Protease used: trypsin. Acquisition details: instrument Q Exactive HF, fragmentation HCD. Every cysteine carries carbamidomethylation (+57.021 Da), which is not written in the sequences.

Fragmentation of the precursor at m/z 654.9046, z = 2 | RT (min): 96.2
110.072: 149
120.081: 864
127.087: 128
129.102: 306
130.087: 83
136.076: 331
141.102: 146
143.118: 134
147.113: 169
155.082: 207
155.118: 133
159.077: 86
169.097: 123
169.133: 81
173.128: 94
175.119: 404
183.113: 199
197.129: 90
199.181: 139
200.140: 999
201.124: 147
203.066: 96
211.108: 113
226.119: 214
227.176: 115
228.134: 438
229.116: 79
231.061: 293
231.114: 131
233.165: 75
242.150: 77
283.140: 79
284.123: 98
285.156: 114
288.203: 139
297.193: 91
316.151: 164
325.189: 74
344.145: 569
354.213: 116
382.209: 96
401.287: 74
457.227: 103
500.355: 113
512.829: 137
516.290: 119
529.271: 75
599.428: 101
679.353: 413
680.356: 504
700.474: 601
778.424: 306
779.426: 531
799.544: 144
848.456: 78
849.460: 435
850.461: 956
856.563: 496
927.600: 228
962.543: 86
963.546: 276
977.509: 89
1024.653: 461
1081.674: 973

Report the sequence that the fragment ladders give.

Precursor record: m/z 654.9046 | charge 2+ | neutral mass 1307.795 Da.

From the C-terminus, the y series, with water plus one proton (19.018) as its origin:
y1 175.119: +156.101 = R
y2 288.203: +113.084 = L/I
y3 401.287: +113.084 = L/I
y4 500.355: +99.068 = V
y5 599.428: +99.073 = V
y6 700.474: +101.046 = T
y7 799.544: +99.070 = V
y8 856.563: +57.019 = G
y9 927.600: +71.037 = A
y10 1024.653: +97.053 = P
y11 1081.674: +57.021 = G
End of the y ladder to MH+: 227.13 = possibly A + R, or L/I + N, or Q + V

Starting from a proton (1.007), the b series reads from the N-terminus:
b2 228.134: +227.127 = possibly A + R, or L/I + N, or Q + V
b3 285.156: +57.022 = G
b4 382.209: +97.053 = P

Sequence with mass gaps: <227.127>GPAGVTVVLLR. L stands for leucine or isoleucine, which have the same mass.

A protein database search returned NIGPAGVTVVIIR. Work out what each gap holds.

The gap of 227.127 is NI, calculated 227.127.
Its calculated mass is 1307.793 Da, and the precursor gives 1307.795.

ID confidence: 99%
Peak annotations:
a2 200.140
y11 1081.674
y6 700.474
y8 856.563
y10 1024.653
b2 228.134
y1 175.119
y9 927.600
internal-GPA 226.119
y7 799.544
y2 288.203
y10^2 512.829
a4 354.213
b3 285.156
y4 500.355
b2-NH3 211.108
y5 599.428
b4 382.209
internal-GPAG 283.140
internal-PAGV 325.189
y3 401.287